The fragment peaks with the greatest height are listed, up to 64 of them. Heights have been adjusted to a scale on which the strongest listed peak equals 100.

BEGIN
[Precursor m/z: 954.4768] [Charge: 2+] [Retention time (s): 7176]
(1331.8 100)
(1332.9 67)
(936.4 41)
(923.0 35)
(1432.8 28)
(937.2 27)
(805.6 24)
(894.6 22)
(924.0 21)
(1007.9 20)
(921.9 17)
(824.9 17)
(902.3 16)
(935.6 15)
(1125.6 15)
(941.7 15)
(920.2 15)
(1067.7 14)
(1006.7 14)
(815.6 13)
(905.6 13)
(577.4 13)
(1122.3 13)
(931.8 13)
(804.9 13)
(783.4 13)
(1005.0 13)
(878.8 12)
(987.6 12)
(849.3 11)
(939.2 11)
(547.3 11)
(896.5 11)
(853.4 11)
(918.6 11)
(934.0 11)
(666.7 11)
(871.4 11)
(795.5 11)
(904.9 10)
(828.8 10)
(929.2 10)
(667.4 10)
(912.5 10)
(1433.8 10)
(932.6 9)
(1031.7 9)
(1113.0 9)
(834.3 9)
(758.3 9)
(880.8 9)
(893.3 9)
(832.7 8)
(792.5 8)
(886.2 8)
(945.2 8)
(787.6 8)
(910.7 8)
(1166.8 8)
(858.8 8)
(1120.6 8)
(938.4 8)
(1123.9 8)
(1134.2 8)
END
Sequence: M(+15.99)ISQTPEVTC(+57.02)VVVDVSK, probability 60%
Peak annotations:
y12	1331.8
y12 13C	1332.9
y13	1432.8
y9	1006.7
y8	905.6
b5	577.4
y5	547.3
y13 13C	1433.8

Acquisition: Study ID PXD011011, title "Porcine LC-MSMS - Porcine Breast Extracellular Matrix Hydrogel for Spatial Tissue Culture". Material from Sus scrofa domesticus was analysed. Proteins were proteolysed with trypsin. Data acquired on LTQ Orbitrap Elite. MS2 resolution: low (0.5 m/z tolerance).